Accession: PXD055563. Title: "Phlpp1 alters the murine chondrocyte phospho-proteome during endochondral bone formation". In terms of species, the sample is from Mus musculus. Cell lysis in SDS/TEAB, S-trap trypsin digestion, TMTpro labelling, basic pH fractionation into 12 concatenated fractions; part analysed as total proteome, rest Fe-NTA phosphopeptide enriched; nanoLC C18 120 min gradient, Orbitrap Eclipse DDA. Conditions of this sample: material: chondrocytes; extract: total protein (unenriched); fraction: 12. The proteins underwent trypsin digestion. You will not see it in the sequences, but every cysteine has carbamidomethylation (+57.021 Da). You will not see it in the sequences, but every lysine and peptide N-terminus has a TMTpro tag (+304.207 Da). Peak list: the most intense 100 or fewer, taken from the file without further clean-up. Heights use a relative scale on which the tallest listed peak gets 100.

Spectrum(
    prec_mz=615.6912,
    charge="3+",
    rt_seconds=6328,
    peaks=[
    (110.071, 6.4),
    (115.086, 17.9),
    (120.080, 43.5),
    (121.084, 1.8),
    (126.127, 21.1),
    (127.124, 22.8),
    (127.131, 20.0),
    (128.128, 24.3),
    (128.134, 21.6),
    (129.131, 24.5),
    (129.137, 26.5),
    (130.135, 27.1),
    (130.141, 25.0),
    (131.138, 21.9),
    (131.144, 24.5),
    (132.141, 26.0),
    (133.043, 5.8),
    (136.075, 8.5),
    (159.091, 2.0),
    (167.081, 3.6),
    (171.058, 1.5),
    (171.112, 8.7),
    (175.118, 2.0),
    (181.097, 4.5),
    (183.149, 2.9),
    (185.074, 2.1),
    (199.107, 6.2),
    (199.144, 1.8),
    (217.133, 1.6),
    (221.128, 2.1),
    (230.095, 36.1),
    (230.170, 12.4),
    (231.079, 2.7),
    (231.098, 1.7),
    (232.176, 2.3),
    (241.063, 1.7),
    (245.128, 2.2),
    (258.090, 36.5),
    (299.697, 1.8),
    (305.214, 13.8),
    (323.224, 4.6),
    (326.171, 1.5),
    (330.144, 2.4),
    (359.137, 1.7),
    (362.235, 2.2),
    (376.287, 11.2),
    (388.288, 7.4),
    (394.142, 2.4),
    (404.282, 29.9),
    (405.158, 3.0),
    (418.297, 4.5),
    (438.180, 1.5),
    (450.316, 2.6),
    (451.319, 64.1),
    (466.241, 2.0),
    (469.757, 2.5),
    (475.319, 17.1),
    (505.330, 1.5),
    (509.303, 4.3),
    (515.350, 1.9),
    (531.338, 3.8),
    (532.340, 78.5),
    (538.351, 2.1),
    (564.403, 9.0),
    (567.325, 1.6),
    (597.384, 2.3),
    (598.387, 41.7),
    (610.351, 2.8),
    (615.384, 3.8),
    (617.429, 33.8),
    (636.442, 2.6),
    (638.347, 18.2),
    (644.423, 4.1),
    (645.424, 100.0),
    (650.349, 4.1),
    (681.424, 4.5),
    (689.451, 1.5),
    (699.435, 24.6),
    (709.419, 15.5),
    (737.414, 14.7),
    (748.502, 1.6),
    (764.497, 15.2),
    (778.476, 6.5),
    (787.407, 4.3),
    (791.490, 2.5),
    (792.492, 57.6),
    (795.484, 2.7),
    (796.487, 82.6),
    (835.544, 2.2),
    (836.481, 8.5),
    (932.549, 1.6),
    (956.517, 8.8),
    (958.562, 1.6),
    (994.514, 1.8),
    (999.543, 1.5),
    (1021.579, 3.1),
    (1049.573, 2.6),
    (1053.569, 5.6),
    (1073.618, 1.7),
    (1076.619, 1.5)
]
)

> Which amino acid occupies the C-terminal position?
K (lysine).

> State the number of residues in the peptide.
Number of residues: 11.

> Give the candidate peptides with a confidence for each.
VAGIFPCPTFK (confidence 0.99)

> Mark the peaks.
F immonium at 120.080, F immonium iso1 at 121.084, tag reporter at 126.127, tag reporter at 127.124, tag reporter at 127.131, tag reporter at 128.128, tag reporter at 128.134, tag reporter at 129.131, tag reporter at 129.137, tag reporter at 130.135, tag reporter at 130.141, tag reporter at 131.138, tag reporter at 131.144, tag reporter at 132.141, C(cam) immonium at 133.043, GI internal at 171.112, PT-H2O internal at 181.097, PT internal at 199.107, FP-CO internal at 217.133, PC-CO internal at 230.095, PC-CO internal iso1 at 231.098, FP internal at 245.128, PC internal at 258.090, y2++ at 299.697, whole tag at 305.214, CPT internal at 359.137, a1+ at 376.287, b1+ at 404.282, FPC internal at 405.158, y1+ at 451.319, y5-H2O++ at 469.757, b2+ at 475.319, b3+ at 532.340, y2+ at 598.387, a4+ at 617.429, b4+ at 645.424, y3-H2O+ at 681.424, y3+ at 699.435, a5+ at 764.497, y4-H2O+ at 778.476, b5+ at 792.492, y4+ at 796.487, y5+ at 956.517, a7+ at 1021.579, b7+ at 1049.573, y6+ at 1053.569

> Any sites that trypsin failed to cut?
Missed cleavages: none.